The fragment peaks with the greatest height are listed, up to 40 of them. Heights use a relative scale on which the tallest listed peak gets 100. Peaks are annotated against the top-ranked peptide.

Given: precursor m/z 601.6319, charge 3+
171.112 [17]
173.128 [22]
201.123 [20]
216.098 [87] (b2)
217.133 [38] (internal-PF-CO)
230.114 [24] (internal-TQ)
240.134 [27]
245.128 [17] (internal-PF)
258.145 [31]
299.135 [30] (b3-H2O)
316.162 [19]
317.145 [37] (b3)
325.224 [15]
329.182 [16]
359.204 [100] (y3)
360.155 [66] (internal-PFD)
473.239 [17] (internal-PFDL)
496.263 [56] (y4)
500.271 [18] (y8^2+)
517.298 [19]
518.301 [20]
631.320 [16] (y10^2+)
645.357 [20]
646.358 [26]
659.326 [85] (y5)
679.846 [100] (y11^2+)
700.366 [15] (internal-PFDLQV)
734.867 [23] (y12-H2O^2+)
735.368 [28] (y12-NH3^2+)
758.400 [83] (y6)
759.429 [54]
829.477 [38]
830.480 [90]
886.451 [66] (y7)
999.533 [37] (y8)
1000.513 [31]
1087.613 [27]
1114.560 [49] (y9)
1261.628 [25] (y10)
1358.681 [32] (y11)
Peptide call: TNTQPFDLQVYHPSR [99%]
Modifications: none | Formula: C80H119N23O25 | Calculated monoisotopic mass: 1801.8747 Da | Error: -0.5 ppm | Cleavages seen: 11 of 14 | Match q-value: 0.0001 | Protein: Prolow-density lipoprotein receptor-related protein 1 (LRP1, Q07954) | Protein positions: 1518-1532 | Organism: Homo sapiens | Residues the ladder does not order: T1-N2, P13-R15

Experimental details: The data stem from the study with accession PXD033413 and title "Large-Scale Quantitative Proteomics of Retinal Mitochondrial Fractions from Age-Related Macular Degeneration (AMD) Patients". The material is from Homo sapiens. Recorded for this sample: material: retinal pigment epithelium, organelle-enriched fraction; clinical group: early AMD (Minnesota Grading System stage 2). The digestion used trypsin. Note that the instrument was Orbitrap Fusion Lumos.